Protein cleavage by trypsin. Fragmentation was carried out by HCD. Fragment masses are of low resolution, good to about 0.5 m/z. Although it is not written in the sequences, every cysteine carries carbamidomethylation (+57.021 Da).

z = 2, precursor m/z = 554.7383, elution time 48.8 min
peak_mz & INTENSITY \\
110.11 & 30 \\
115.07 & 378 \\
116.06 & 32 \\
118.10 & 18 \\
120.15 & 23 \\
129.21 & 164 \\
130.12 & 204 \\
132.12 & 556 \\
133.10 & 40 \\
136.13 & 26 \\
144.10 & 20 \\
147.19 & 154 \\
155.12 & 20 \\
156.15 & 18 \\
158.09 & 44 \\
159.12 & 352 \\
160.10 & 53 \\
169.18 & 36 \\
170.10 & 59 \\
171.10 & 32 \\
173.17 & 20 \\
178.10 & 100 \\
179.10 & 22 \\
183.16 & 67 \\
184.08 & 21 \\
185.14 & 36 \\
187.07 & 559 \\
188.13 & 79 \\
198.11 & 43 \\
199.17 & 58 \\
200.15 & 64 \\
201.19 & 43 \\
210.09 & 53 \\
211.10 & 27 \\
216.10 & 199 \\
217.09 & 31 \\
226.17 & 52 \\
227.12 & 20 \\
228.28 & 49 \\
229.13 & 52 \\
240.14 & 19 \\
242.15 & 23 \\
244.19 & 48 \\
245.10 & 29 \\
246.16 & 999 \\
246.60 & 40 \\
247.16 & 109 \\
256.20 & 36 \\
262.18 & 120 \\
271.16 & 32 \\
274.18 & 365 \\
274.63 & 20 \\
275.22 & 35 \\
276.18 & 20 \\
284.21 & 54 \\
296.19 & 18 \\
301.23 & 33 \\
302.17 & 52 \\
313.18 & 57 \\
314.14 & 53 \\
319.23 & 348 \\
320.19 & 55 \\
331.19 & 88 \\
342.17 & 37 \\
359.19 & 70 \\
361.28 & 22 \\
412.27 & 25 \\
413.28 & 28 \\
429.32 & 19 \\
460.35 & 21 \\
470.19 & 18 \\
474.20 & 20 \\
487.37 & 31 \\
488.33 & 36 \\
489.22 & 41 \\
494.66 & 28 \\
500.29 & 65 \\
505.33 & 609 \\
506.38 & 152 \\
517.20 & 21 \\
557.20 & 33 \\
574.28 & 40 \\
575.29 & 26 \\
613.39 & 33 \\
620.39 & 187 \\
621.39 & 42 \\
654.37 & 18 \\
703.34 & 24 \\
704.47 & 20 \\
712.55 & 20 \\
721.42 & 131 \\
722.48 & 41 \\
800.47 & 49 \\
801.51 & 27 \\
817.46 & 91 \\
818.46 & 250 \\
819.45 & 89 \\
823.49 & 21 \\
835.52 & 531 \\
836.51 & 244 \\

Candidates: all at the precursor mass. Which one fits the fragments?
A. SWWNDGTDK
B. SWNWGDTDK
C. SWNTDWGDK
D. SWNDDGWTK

C: SWNTDWGDK. Number of matched b and y ions: 7 for A, 7 for B, 10 for C and 6 for D.

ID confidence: 0.99
Peaks accounted for: 246.16 a2; 505.33 y4; 835.52 y7; 274.18 b2; 159.12 immonium W; 319.23 y3; 818.46 y7-17; 836.51 y7 iso1; 130.12 y1-17; 620.39 y5; 129.21 y1-18; 147.19 y1; 506.38 y4 iso1; 721.42 y6; 262.18 y2; 817.46 y7-18; 819.45 y7-17 iso1; 621.39 y5 iso1; 489.22 b4; 722.48 y6 iso1; 256.20 b2-18; 488.33 y4-17; 301.23 y3-18; 487.37 y4-18; 703.34 y6-18